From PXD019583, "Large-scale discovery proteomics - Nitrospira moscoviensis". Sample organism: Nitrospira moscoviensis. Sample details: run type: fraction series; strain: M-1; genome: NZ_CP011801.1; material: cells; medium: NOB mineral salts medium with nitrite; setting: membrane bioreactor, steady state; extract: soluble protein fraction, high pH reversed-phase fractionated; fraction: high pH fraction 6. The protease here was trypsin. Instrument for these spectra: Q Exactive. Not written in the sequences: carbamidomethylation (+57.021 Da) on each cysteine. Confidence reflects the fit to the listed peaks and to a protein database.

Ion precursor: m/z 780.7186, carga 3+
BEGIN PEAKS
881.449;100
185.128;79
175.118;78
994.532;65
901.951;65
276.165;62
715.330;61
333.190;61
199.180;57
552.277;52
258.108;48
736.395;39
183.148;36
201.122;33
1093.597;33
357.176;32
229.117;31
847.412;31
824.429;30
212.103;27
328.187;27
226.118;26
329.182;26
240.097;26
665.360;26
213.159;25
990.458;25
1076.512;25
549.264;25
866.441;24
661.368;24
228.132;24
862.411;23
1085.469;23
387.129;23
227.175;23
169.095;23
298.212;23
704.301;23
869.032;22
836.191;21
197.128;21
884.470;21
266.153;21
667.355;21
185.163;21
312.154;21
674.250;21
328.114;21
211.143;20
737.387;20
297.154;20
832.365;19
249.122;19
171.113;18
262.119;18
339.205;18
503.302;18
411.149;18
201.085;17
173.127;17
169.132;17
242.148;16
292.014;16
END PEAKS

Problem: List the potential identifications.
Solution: SAKPDDTFQQEVIGYASGLWK 0.99

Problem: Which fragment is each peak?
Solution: internal PDD = 328.114 | internal ASGL = 329.182 | y2 = 333.190 | internal QEV = 357.176 | y4 = 503.302 | y6 = 661.368 | y12-NH3++ = 667.355 | b7 = 715.330 | y7 = 824.429 | b8 = 862.411 | y8 = 881.449 | b9 = 990.458 | y9 = 994.532 | y10 = 1093.597

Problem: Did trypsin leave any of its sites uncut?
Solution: Missed cleavages: none.

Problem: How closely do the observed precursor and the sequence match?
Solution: Using the theoretical m/z of 780.7217, one obtains an error of -4.0 ppm.